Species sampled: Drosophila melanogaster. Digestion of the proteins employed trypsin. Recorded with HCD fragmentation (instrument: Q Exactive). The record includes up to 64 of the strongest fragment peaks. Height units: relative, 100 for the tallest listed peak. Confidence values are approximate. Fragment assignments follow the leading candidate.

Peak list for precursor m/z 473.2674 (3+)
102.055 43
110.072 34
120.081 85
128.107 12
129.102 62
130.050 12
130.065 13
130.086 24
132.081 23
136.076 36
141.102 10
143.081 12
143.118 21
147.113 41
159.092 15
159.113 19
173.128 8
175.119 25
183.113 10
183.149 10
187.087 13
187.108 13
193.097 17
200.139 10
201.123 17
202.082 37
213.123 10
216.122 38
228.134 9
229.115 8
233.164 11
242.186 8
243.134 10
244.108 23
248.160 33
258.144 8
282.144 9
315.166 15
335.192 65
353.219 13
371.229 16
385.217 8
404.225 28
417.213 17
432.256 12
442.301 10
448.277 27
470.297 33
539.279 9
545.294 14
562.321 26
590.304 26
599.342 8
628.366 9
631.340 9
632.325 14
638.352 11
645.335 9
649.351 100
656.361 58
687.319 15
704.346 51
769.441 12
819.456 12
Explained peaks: 147.11: y1 +K, 248.16: y2 +T, 335.19: y3 +S, 448.28: y4 +L, 562.32: y5 +N, 649.35: y6 +S, 819.46: y8 +GL, 242.19: b2 +KL, 371.23: b3 +E, 470.30: b4 +V, 599.34: b5 +E, 656.36: b6 +G, 769.44: b7 +L, 129.10: y1-18, 130.09: y1-17, 545.29: y5-17, 631.34: y6-18, 632.33: y6-17, 353.22: b3-18, 638.35: b6-18, 442.30: a4, 628.37: a6, 258.14: int GLS, 315.17: int LSN, 102.06: imm. E
Putative IDs:
1) KLEVEGLSNLSTK (0.99)
Formula: C61H108N16O22
Calculated mass: 1416.7824 Da
Precursor mass error: -1.4 ppm
Explained intensity: 47%
Bond coverage: 11 of 12
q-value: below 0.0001
Neutral mass: 1416.780 Da
Order not shown by the fragments: K1-L2